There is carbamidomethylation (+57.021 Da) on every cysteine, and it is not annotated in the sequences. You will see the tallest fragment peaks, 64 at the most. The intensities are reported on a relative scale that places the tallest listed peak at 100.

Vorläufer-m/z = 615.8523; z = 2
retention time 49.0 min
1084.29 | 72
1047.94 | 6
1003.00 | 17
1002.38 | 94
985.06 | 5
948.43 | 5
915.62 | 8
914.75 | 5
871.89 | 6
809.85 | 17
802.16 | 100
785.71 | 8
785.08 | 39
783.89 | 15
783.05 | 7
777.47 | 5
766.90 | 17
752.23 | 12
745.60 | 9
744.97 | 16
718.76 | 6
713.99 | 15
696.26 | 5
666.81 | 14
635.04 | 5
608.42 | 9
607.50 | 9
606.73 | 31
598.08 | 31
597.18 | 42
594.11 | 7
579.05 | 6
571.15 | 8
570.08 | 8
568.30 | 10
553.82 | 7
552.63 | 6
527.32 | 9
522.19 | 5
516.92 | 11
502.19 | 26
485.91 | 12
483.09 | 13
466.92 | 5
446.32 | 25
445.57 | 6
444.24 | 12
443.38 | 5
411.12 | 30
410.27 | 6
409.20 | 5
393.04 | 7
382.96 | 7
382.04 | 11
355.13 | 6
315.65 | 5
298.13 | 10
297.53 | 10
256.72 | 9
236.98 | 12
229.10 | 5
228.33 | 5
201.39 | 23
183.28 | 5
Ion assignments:
516.92,y5
744.97,y7
802.16,y8
1002.38,y10
485.91,b5
713.99,b7
785.08,b8
1084.29,b11
411.12,b4-H2O
696.26,b7-H2O
606.73,parent-H2O++
Peptide: DLSIGDLASLVK
Posterior probability: 99%
Other possibilities: none found
Mods: none
Chemical formula: C54H95N13O19
Calculated mass: 1229.6867 Da
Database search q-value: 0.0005
Protein's organism: Trichococcus patagoniensis
Measured neutral mass: 1229.690 Da

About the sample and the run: Species of origin: Trichococcus patagoniensis. Conditions of this sample: strain: DSM 18806T; material: cells; treatment: growth at 30 °C; extract: French press lysate, in-gel tryptic digest; fraction: gel slice c. Proteins were digested with trypsin. Measured on LTQ Orbitrap (CID). Expect fragment mass errors of up to 0.5 m/z.